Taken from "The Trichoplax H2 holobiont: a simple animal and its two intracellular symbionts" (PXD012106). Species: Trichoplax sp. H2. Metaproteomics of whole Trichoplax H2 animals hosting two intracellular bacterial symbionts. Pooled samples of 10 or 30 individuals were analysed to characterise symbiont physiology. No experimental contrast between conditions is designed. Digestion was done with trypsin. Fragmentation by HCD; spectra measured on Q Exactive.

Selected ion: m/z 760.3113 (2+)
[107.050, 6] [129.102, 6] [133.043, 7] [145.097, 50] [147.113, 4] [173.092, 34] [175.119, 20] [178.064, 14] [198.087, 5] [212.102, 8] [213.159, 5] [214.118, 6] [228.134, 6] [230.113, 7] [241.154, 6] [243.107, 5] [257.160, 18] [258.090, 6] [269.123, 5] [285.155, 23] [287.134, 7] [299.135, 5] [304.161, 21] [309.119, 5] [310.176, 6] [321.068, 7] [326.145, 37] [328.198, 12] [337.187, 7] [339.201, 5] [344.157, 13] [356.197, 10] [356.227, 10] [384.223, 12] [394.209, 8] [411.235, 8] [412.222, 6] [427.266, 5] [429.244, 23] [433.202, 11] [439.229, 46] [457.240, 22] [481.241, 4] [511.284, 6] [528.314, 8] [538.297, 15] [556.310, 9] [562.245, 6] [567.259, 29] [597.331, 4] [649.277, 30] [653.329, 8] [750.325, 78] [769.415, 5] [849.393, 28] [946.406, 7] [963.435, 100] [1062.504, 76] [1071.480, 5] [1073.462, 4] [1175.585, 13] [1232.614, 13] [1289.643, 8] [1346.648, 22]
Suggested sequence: C(cam)C(cam)QNYNLPC(cam)YK (confidence 90%)
Error: +1.7 ppm; Explained intensity: 6%; Bonds covered: 5 of 10; Residues whose order the peaks leave open: N4-L7, P8-C9
Assigned peaks:
129.102 y1-H2O+
133.043 a1+
147.113 y1+
310.176 y2+
321.068 b2+
567.259 y4+
1071.480 y8+